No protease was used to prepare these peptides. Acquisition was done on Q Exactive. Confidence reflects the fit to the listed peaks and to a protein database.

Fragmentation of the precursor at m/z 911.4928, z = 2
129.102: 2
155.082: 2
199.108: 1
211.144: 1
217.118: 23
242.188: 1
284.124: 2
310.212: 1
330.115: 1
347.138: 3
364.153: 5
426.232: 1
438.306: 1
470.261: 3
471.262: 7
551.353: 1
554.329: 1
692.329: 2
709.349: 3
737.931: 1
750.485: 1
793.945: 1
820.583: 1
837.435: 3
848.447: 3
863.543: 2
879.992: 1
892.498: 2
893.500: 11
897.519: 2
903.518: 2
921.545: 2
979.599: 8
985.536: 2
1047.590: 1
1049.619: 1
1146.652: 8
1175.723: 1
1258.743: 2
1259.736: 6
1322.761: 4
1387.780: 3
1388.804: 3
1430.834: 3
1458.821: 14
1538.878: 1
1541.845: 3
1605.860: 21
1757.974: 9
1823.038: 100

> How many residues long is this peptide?
Its length is 17 residues.

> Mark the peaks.
217.118 y2 +PT, 364.153 y3 +M(ox), 985.536 y9, 1538.878 y14, 155.082 b2 +GP, 284.124 b3 +E, 709.349 b7, 837.435 b8 +K, 1047.590 b10 +PL, 1146.652 b11 +V, 1259.736 b12 +I, 1387.780 b13 +Q, 1458.821 b14 +A, 1605.860 b15 +M(ox), 199.108 y2-H2O, 921.545 y9-CH4SO, 692.329 b7-NH3, 1430.834 a14, 310.212 PLV internal, 347.138 QAM(ox) internal, 426.232 PSQL internal, 438.306 KPLV internal, 551.353 PLVIQ internal, 554.329 PSQLK internal

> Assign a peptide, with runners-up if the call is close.
GPEPSQLKPLVIQAM(ox)PT
Estimated probability: 99%
Other possibilities: nothing close

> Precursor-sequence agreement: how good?
Calculated m/z: 911.4926; error: +0.2 ppm.